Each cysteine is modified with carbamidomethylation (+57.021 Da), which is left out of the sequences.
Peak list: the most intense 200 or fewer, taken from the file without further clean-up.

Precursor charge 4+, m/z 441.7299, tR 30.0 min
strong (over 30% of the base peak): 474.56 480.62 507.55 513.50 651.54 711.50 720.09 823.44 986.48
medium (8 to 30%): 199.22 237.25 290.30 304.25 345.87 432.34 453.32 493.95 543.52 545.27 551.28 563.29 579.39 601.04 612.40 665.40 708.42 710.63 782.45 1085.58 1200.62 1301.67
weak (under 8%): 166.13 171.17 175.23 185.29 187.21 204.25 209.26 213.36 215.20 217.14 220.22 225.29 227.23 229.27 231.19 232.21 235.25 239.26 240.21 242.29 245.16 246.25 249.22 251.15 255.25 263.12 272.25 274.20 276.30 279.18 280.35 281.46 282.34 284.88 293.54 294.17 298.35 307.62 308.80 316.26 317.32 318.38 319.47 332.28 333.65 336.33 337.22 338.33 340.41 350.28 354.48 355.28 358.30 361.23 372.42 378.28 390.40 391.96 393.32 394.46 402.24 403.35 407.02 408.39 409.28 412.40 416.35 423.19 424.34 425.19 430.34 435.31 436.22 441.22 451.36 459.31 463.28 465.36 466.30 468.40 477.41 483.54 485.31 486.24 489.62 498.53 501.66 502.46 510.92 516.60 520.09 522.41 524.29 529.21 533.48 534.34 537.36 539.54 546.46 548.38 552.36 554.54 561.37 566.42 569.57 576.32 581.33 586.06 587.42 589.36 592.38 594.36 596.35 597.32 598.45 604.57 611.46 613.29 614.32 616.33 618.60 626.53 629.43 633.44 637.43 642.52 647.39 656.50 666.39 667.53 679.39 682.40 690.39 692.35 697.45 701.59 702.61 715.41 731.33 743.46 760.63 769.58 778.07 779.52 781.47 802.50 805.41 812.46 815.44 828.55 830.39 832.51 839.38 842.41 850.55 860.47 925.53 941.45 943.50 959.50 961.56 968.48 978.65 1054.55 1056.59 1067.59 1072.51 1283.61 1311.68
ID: LIVHTDVYDEFKER
Confidence in the match: near certain
Runners-up: none found
Molecular formula: C80H122N20O25 | Calculated mass: 1762.8890 Da | Error: +0.8 ppm | Explained intensity: 45% | Backbone bonds with an ion: 13 of 13 | Measured neutral mass: 1762.890 Da
Peak annotations: y1 = 175.23 | y2 = 304.25 | y3 = 432.34 | y4 = 579.39 | y4^2 = 290.30 | y5 = 708.42 | y6 = 823.44 | y7 = 986.48 | y7^2 = 493.95 | y8 = 1085.58 | y8^2 = 543.52 | y9 = 1200.62 | y9^2 = 601.04 | y10 = 1301.67 | y10^2 = 651.54 | y11^2 = 720.09 | y11^3 = 480.62 | y12^2 = 769.58 | y12^3 = 513.50 | y13^3 = 551.28 | b2 = 227.23 | b4 = 463.28 | b6 = 679.39 | y5-H2O = 690.39 | y6-H2O = 805.41 | b2-H2O = 209.26 | a2 = 199.22

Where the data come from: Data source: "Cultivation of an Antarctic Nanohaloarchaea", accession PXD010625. Conditions of this sample: run type: fraction series; organism: Candidatus Nanohaloarchaeum antarcticus with Halorubrum lacusprofundi (enrichment co-culture); material: cells (whole cell protein extract); extract: SDS-PAGE gel slice, in-gel trypsin digest; fraction: gel slice 52-95 kDa. The peptides come from proteins digested with trypsin. Instrument | Orbitrap Fusion Lumos. Fragments were measured at unit resolution, so match them within 0.5 m/z.